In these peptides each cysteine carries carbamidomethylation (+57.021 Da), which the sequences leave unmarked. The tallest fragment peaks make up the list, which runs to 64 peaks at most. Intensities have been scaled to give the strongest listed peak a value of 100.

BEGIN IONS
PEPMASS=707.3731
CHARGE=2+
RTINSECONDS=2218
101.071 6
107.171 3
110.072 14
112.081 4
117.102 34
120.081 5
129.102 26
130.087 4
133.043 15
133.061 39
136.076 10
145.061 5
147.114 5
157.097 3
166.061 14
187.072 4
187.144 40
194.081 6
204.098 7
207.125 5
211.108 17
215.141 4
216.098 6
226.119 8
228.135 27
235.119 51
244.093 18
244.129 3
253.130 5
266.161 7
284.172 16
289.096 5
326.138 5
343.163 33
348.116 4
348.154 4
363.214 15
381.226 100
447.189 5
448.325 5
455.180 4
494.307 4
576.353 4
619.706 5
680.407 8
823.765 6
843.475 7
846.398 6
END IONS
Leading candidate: VQDIDYSVIPHK [0.99]
Chemical formula: C64H100N16O20
Theoretical neutral mass: 1412.7300 Da
Backbone bonds with an ion: 8 of 11
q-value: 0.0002
Precursor neutral mass: 1412.732 Da
Fragment annotation: {"y1 +K": 147.114, "y2 +H": 284.172, "y3 +P": 381.226, "y4 +I": 494.307, "y6 +SV": 680.407, "y7 +Y": 843.475, "b2 +VQ": 228.135, "b3 +D": 343.163, "y1-H2O": 129.102, "y1-NH3": 130.087, "y2-H2O": 266.161, "y3-H2O": 363.214, "y5-NH3": 576.353, "b2-NH3": 211.108, "b3-NH3": 326.138, "int(PH-CO)": 207.125, "int(QD-CO)": 216.098, "int(PH)": 235.119, "int(QD)": 244.093, "Q immonium": 101.071, "H immonium": 110.072, "Y immonium": 136.076}

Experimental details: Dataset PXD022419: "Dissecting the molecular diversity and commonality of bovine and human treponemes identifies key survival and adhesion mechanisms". Experimental condition: organism: Treponema pedis; material: cell pellet. The protease here was trypsin. Instrument of acquisition: Q Exactive.